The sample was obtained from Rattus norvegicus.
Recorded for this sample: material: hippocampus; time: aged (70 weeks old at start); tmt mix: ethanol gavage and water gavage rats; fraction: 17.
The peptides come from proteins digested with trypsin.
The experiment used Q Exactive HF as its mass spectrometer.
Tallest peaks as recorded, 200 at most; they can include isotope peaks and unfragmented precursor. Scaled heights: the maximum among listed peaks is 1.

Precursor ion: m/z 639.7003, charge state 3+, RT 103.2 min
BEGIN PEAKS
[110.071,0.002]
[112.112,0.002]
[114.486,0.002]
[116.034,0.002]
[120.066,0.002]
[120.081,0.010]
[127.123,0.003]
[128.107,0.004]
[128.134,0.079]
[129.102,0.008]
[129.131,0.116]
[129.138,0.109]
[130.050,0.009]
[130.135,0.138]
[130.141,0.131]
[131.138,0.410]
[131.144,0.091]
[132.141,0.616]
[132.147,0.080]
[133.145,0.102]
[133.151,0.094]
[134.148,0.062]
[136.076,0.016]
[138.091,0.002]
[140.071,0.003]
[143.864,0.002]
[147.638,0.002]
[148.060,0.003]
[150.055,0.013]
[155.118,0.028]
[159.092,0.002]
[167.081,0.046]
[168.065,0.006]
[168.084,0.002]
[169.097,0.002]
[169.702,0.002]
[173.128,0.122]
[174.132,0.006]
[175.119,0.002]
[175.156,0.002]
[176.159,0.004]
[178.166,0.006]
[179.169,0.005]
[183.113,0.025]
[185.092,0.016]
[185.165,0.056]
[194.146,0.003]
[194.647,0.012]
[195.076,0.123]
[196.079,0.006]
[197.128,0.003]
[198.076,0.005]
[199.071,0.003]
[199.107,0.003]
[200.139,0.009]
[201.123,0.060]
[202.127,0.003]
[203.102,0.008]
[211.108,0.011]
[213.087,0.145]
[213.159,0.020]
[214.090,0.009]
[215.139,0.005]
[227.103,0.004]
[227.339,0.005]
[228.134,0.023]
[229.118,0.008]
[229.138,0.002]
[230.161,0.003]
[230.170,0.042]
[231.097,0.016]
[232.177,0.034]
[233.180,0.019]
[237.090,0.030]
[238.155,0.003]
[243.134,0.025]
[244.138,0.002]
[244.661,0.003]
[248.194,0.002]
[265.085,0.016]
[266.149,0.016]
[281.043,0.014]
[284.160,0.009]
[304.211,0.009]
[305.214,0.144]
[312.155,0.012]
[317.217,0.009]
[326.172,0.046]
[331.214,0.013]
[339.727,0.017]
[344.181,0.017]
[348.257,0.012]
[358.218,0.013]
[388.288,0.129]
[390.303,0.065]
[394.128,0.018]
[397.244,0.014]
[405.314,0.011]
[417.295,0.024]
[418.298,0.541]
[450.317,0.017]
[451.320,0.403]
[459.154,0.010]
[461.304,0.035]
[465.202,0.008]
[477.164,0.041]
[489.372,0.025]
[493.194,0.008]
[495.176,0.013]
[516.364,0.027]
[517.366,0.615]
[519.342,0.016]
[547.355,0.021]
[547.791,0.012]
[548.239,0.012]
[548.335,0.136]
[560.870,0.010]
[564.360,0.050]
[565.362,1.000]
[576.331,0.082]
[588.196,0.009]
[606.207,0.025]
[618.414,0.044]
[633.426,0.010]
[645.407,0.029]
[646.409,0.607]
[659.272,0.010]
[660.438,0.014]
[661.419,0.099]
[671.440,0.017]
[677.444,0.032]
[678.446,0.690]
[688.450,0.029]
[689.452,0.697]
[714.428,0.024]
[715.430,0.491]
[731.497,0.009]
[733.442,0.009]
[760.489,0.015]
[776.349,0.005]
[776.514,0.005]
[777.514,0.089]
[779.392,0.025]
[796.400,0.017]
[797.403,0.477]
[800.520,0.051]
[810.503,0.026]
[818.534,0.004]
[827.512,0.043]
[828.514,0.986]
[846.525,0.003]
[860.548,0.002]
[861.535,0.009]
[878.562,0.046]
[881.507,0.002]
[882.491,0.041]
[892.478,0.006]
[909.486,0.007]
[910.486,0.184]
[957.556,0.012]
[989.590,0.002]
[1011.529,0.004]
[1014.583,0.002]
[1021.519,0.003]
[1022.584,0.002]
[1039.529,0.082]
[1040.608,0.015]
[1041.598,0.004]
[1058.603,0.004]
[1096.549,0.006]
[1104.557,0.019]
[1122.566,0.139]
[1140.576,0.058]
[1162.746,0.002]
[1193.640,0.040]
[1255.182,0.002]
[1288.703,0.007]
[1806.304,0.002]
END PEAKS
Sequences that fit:
- (+304.21)-LVEC(+47.98)LETVLNK(+304.21) (prob. 90%)
Formula: C71[13C]14H147N15[15N]4O27S | Calculated monoisotopic mass: 1916.0786 Da | Matched intensity: 69% | Bond coverage: 10 of 10 | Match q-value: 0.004 | Species: Rattus norvegicus | Measured neutral mass: 1916.079 Da | Order not shown by the fragments: none
Fragment ions: y1 = 451.320, y2 = 565.362, y3 = 678.446, y3^2 = 339.727, y4 = 777.514, y5 = 878.562, b1 = 418.298, b2 = 517.366, b3 = 646.409, b4 = 797.403, b5 = 910.486, b6 = 1039.529, b7 = 1140.576, y2-H2O = 547.355, y2-NH3 = 548.335, y3-H2O = 660.438, y3-NH3 = 661.419, y3-NH3^2 = 331.214, y4-NH3 = 760.489, y5-H2O = 860.548, y5-NH3 = 861.535, y6-H2O = 989.590, b4-H2O = 779.392, b5-H2O = 892.478, b6-H2O = 1021.519, b7-H2O = 1122.566, a1 = 390.303, a2 = 489.372, a3 = 618.414, a5 = 882.491, a6 = 1011.529, internal TV-CO = 173.128, internal TV-H2O = 183.113, internal VL-CO = 185.165, internal LN-CO = 200.139, internal TV = 201.123, internal ET-CO = 203.102, internal VE-H2O = 211.108, internal ET-H2O = 213.087, internal VL = 213.159, internal LE-CO = 215.139, internal LN = 228.134, internal VE = 229.118, internal ET = 231.097, internal C(+47.98)L-CO = 237.090, internal LE = 243.134, internal C(+47.98)L = 265.085, internal EC(+47.98) = 281.043, internal LET-H2O = 326.172, internal LET = 344.181, internal EC(+47.98)L = 394.128, internal VEC(+47.98)L = 493.194, internal C(+47.98)LET = 495.176, whole tag = 305.214, reporter = 127.123, reporter = 128.134, reporter = 129.131, reporter = 129.138, reporter = 130.135, reporter = 130.141, reporter = 131.138, reporter = 131.144, reporter = 132.141, reporter = 132.147, reporter = 133.145, reporter = 133.151, reporter = 134.148, internal TV-CO iso1 = 174.132, internal TV iso1 = 202.127, internal ET-H2O iso1 = 214.090, internal LN iso1 = 229.138, internal LE iso1 = 244.138